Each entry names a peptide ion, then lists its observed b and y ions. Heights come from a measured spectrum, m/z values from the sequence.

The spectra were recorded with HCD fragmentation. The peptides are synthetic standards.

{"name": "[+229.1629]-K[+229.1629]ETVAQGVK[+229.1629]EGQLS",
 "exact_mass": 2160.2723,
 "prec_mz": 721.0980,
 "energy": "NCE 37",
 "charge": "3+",
 "peak_mz": [106.050,219.134,294.218,358.739,409.263,458.797,494.316,558.345,586.856,636.390,716.471,815.019,817.518,879.540,890.514,908.051,916.587,972.080,987.624,989.583,1046.604,1115.682,1172.704,1174.663,1245.700,1271.772],
 "rel": [2,10,11,46,100,70,62,58,60,27,15,13,18,16,24,12,24,11,17,6,26,11,11,10,14,4],
 "ion": ["y1","y2","b1++","b2++","b3++","b4++","b5++","b6++","b7++","b8++","b2","b9++","b3","b10++","y6","b11++","b4","b12++","b5","y7","y8","b6","b7","y9","y10","b8"]}

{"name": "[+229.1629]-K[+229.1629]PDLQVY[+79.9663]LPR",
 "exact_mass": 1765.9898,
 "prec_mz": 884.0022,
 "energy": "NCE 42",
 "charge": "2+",
 "peak_mz": [175.119,272.172,385.256,520.829,570.363,587.428,628.285,691.878,727.354,748.420,799.508,912.592,968.497,1040.651,1139.719,1180.576],
 "rel": [46,60,16,100,48,99,10,22,8,3,50,9,66,20,10,39],
 "ion": ["y1","y2","y3","b5++","b6++","b1","y4","b7++","y5","b8++","b3","b4","y7","b5","b6","y9"]}

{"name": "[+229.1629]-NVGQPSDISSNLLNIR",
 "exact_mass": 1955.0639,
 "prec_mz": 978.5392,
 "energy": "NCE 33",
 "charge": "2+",
 "peak_mz": [175.119,344.213,443.282,500.303,628.362,927.473,1029.605,1328.717],
 "rel": [29,71,43,29,100,29,29,14],
 "ion": ["y1","b1","b2","b3","b4","b7","y9","y12"]}

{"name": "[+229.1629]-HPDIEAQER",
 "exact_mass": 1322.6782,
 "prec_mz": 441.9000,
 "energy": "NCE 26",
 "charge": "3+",
 "peak_mz": [175.119,184.118,252.132,290.158,304.162,346.700,367.229,373.196,411.221,432.220,446.740,479.235,503.257,510.769,579.309,632.300,692.393,745.384,821.435,860.411,957.464],
 "rel": [8,4,2,100,5,17,76,2,22,13,5,46,49,1,29,55,6,30,2,16,2],
 "ion": ["y1","b1++","y4++","b3++","y2","b4++","b1","y6++","b5++","y3","b6++","y8++","y4","b7++","b3","y5","b4","y6","b5","y7","y8"]}

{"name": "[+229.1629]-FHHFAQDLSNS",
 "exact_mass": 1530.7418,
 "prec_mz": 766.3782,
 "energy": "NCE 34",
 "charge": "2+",
 "peak_mz": [220.093,377.239,435.235,499.264,514.298,556.777,613.319,651.356,656.835,713.857,798.425,869.462,997.521,1018.459,1112.547,1225.632],
 "rel": [2,5,16,19,21,100,17,19,9,6,13,9,4,2,6,2],
 "ion": ["y2","b1","b5++","b6++","b2","b7++","b8++","b3","b9++","b10++","b4","b5","b6","y9","b7","b8"]}

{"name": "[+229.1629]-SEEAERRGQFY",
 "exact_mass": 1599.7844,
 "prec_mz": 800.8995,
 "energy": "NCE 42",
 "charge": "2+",
 "peak_mz": [182.081,317.202,329.150,446.245,575.287,646.325,670.331,710.363,775.367,826.432,931.468,1026.512],
 "rel": [16,30,18,36,71,87,44,16,100,37,13,15],
 "ion": ["y1","b1","y2","b2","b3","b4","y5","b10++","b5","y6","b6","y8"]}

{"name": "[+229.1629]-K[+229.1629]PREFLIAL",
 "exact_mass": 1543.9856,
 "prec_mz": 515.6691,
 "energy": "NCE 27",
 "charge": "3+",
 "peak_mz": [132.102,203.139,294.218,316.223,485.316,558.850,615.392,671.934,707.453],
 "rel": [67,86,11,3,6,3,42,100,75],
 "ion": ["y1","y2","b1++","y3","b4++","b5++","b6++","b7++","b8++"]}

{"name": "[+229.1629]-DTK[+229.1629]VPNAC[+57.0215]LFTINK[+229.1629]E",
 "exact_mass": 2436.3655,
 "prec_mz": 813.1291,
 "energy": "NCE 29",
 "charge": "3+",
 "peak_mz": [148.060,345.197,402.255,446.245,451.789,500.316,505.318,557.337,592.856,619.361,672.871,729.413,732.445,768.408,802.947,833.493,853.471,902.571,910.013,980.561,996.571,1093.646,1253.676,1324.713,1535.809],
 "rel": [4,24,20,4,68,6,17,37,33,63,100,80,39,9,58,62,27,26,7,47,5,18,12,5,12],
 "ion": ["y1","b1","b3++","b2","b4++","b5++","y2","b6++","b7++","y3","b8++","b9++","y4","y11++","b10++","y5","b11++","b4","b12++","y6","y13++","y7","y8","y9","y11"]}

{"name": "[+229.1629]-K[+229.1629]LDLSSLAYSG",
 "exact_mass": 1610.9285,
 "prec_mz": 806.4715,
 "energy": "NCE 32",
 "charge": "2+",
 "peak_mz": [163.071,326.135,508.331,551.847,587.428,608.389,643.908,725.440,768.956,815.539,928.623,1015.655,1102.687,1215.771,1286.808],
 "rel": [5,5,12,54,3,62,100,12,5,5,2,2,3,3,5],
 "ion": ["y2","y3","b5++","b6++","b1","b7++","b8++","b9++","b10++","b3","b4","b5","b6","b7","b8"]}

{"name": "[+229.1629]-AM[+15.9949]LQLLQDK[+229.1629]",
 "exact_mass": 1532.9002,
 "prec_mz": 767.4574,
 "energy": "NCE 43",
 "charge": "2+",
 "peak_mz": [301.207,376.276,448.243,491.303,561.327,619.361,689.385,732.445,802.469,845.529,973.588,1086.672],
 "rel": [76,100,13,20,3,20,6,14,3,8,3,3],
 "ion": ["b1","y1","b2","y2","b3","y3","b4","y4","b5","y5","y6","y7"]}

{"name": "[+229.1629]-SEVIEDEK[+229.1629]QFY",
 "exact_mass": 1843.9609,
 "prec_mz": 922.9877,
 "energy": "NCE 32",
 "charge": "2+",
 "peak_mz": [182.081,317.202,446.245,545.313,658.397,694.887,758.917,787.440,814.466,832.451,902.467,943.509,1031.509,1058.536,1187.578,1300.662,1388.767,1399.731,1528.773],
 "rel": [3,19,68,64,39,47,79,34,29,50,100,67,29,32,38,38,4,20,11],
 "ion": ["y1","b1","b2","b3","b4","b8++","b9++","b5","y4","b10++","b6","y5","b7","y6","y7","y8","b8","y9","y10"]}

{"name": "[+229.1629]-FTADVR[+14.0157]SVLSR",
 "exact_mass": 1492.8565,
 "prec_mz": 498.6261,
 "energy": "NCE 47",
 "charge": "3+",
 "peak_mz": [175.119,262.151,366.230,375.235,377.239,415.764,467.271,474.303,478.286,510.787,549.323,559.320,560.322,561.336,660.380,664.350,763.419],
 "rel": [95,18,5,25,40,100,5,16,30,6,17,2,2,60,1,58,3],
 "ion": ["y1","y2","y6++","y3","b1","y7++","b6++","y4","b2","b7++","b3","y10++","b8++","y5","b10++","b4","b5"]}

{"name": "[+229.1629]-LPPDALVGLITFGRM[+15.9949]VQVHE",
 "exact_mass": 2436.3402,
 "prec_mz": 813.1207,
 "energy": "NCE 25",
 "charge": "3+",
 "peak_mz": [285.119,343.254,1048.054,1077.121],
 "rel": [100,67,33,67],
 "ion": ["y2","b1","y19++","b18++"]}